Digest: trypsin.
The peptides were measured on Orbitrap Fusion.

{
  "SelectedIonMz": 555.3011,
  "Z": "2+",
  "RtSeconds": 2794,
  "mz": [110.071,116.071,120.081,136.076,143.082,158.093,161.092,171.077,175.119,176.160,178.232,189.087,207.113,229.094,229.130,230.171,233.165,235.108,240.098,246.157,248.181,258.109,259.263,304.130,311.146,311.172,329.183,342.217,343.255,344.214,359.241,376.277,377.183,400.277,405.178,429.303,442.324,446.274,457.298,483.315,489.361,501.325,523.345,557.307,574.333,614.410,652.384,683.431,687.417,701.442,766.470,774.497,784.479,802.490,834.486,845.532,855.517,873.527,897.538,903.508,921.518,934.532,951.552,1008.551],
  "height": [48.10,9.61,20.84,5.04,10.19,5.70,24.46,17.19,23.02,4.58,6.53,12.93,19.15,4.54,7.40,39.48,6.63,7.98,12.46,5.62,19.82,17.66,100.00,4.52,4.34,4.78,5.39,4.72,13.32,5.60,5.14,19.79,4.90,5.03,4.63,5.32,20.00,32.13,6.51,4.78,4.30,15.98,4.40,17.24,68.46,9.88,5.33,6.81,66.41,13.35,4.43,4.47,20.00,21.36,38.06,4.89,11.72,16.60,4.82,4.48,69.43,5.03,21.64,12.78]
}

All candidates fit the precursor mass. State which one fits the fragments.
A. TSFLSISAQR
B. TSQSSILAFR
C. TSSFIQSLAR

Chosen: C (TSSFIQSLAR).

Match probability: 0.99
Fragment ions:
imm(F): 120.08
y1-NH3: 158.09
a2: 161.09
b2-H2O: 171.08
y1: 175.12
b2: 189.09
int(SF-CO): 207.11
y2-NH3: 229.13
int(SF): 235.11
y2: 246.16
b3-H2O: 258.11
int(IQS-H2O): 311.17
int(IQS): 329.18
y3-NH3: 342.22
y6++: 344.21
y3: 359.24
b4-H2O: 405.18
y4: 446.27
y5-NH3: 557.31
y5: 574.33
y6: 687.42
y7: 834.49
y8-H2O: 903.51
y8: 921.52
y9: 1008.55